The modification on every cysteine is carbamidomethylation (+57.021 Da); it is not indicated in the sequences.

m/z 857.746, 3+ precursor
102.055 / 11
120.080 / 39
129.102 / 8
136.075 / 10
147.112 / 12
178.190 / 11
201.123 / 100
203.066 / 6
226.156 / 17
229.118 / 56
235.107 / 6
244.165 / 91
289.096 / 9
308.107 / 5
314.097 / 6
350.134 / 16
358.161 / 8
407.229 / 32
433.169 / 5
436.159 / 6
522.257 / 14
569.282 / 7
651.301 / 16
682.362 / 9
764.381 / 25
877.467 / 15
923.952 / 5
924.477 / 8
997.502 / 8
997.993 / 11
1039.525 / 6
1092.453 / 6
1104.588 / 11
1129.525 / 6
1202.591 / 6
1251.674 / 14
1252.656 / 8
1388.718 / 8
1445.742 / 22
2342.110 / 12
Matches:
* VESDFFCQLGHFNLLLEDYPK - high, 99%
Modified residues: only the fixed ones | Theoretical neutral mass: 2570.2152 Da | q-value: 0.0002 | Neutral mass: 2570.216 Da
Fragment matches:
- y1, 147.11
- y2, 244.17
- y3, 407.23
- y4, 522.26
- y5, 651.30
- y6, 764.38
- y7, 877.47
- y9, 1104.59
- y10, 1251.67
- y11, 1388.72
- y12, 1445.74
- y15 2+, 923.95
- y16 2+, 997.50
- b2, 229.12
- y1-H2O, 129.10
- y2-H2O, 226.16
- a2, 201.12
- SD internal, 203.07
- CQ internal, 289.10
- FC internal, 308.11
- SDF internal, 350.13
- LED internal, 358.16
- immonium E, 102.06
- immonium F, 120.08
- immonium Y, 136.08

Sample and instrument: Protease used: trypsin. What were the spectra measured on? Orbitrap Fusion Lumos.